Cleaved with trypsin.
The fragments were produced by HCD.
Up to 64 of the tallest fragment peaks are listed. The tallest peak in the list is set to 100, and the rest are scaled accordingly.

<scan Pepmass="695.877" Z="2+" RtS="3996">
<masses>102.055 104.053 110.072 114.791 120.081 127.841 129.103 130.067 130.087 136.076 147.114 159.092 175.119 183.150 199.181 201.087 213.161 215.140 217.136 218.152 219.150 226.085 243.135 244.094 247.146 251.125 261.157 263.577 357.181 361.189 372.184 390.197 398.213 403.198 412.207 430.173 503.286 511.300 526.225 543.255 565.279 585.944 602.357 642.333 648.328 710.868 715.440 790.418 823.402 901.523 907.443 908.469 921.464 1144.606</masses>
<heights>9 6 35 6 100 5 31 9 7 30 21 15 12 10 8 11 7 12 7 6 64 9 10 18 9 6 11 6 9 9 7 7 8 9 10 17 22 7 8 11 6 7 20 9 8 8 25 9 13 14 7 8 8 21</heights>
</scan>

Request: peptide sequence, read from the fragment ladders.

The precursor, m/z 695.877 with charge state 2+, has neutral mass 1389.739 Da.

y ladder as read from the C-terminus, with water plus a proton (19.018) as the base:
y1 147.114: +128.096 = K
y2 261.157: +114.043 = N
y3 390.197: +129.040 = E
y4 503.286: +113.089 = L/I
y5 602.357: +99.071 = V
y6 715.440: +113.083 = L/I
y7 901.523: +186.083 = W
y9 1144.606: +243.083 = a gap that could be D + Q, or E + N, or G + W
Remaining mass between the last y ion and MH+: 246.14 = a gap that could be F + V

b series read N-terminus first; origin at a proton (1.007):
b2 247.146: +246.139 = a gap that could be F + V
b3 361.189: +114.043 = N

Between the cleavages of b 361.189 and y 901.523, by the precursor mass: 129.04 = E

Combined: (246.139 Da)NEWLVLENK. These steps give only the mass of each gap. L stands for leucine or isoleucine, which have the same mass.

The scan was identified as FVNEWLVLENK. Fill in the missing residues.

- FV: calculated 246.137, observed 246.139
Peptide mass: 1389.729 Da (calculated).

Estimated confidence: 99%
Ions assigned:
ion	m/z
y1 +K	147.11
y2 +N	261.16
y3 +E	390.20
y4 +L	503.29
y5 +V	602.36
y6 +L	715.44
y7 +W	901.52
y9 +NE	1144.61
b2 +FV	247.15
b3 +N	361.19
y1-H2O	129.10
y1-NH3	130.09
a2	219.15
internal-LV	213.16
internal-LE-CO	215.14
internal-NE-H2O	226.09
internal-LE	243.14
internal-NE	244.09
internal-LEN	357.18
internal-NEW	430.17
internal-NEWL	543.26
Imm-E	102.06
Imm-F	120.08
Imm-W	159.09